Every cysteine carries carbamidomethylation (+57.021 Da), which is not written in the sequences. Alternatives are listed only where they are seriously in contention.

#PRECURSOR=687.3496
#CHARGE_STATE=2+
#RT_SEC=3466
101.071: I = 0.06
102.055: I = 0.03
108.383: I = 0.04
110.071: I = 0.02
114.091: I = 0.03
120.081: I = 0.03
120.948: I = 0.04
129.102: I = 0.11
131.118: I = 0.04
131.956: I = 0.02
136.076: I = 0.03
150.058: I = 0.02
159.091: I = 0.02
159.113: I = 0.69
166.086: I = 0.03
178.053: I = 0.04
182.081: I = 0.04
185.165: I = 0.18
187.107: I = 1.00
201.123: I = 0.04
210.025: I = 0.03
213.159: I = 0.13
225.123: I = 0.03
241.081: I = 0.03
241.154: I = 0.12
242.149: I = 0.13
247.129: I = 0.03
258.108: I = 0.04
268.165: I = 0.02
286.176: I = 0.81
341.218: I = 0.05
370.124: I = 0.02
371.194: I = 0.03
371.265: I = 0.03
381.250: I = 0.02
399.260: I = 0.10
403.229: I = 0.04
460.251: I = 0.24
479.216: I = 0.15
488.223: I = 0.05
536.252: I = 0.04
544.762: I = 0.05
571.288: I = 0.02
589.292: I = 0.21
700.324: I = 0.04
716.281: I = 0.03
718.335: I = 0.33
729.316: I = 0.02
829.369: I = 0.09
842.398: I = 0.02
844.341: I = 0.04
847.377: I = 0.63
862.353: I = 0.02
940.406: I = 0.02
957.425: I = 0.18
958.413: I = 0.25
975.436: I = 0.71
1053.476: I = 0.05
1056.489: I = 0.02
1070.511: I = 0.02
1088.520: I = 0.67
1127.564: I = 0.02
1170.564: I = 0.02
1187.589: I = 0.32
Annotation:
  187.107 b2
  286.176 b3
  975.436 y8
  159.113 a2
  1088.520 y9
  847.377 y7
  718.335 y6
  1187.589 y10
  958.413 y8-NH3
  460.251 y4
  589.292 y5
  957.425 y8-H2O
  185.165 internal-VL-CO
  479.216 y8-H2O^2+
  213.159 internal-VL
  242.149 internal-LQ
  399.260 b4
  829.369 y7-H2O
  101.071 imm Q
  341.218 internal-VLQ
  544.762 y9^2+
  488.223 y8^2+
  700.324 y6-H2O
  258.108 internal-QE
  536.252 y9-NH3^2+
  403.229 y3
  247.129 y2
  371.194 internal-LQE
  371.265 a4
  114.091 y1-H2O
  102.055 imm E
  268.165 b3-H2O
  381.250 b4-H2O
  1127.564 b10
  571.288 y5-H2O
  1170.564 y10-NH3
  1070.511 y9-H2O
Rank 1: SVVLQEEEGRDL (firm, 99%)
Formula: C57H96N16O23; Calculated monoisotopic mass: 1372.6834 Da; Precursor error: +0.9 ppm; Intensity explained: 88%; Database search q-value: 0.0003; Species: Homo sapiens; Measured neutral mass: 1372.685 Da

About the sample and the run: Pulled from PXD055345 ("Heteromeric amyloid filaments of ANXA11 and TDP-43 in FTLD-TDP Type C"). Sample source (organism): Homo sapiens. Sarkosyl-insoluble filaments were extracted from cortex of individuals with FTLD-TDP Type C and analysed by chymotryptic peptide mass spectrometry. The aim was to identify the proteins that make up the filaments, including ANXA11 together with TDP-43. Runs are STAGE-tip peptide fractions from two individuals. The proteins had been digested by chymotrypsin. Run on Q Exactive Plus, fragmented with HCD.